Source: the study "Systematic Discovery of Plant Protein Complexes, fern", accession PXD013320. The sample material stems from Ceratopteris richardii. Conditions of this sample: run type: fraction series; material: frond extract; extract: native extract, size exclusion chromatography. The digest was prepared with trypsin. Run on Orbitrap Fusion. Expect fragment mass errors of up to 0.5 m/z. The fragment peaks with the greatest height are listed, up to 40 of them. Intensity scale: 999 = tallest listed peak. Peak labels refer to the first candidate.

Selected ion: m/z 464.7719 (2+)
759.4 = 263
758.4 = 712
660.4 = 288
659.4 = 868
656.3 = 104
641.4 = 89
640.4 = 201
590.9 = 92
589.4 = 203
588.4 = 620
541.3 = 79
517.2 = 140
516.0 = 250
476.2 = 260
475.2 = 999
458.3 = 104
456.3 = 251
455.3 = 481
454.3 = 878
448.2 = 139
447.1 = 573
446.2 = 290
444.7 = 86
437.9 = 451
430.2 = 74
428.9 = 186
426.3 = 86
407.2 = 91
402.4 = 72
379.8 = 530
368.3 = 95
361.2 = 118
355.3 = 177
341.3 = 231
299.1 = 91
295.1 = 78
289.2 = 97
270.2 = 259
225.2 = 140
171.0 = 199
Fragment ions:
- 289.2: y2 +NR
- 475.2: y3 +W
- 588.4: y4 +L
- 295.1: y4^2
- 659.4: y5 +A
- 758.4: y6 +V
- 379.8: y6^2
- 171.0: b2 +VA
- 270.2: b3 +V
- 341.3: b4 +A
- 454.3: b5 +L
- 640.4: b6 +W
- 426.3: a5
- 476.2: y3 13C
- 589.4: y4 13C
- 641.4: b6 13C
- 660.4: y5 13C
- 759.4: y6 13C
Best hit: VAVALWNR
Confidence: almost certain
Monoisotopic mass: 927.5290 Da; Mass error: +0.2 ppm; Source protein: Alpha-galactosidase (KP509_32G023700, A0A8T2QT81); Taxon: Ceratopteris richardii; Precursor neutral mass: 927.529 Da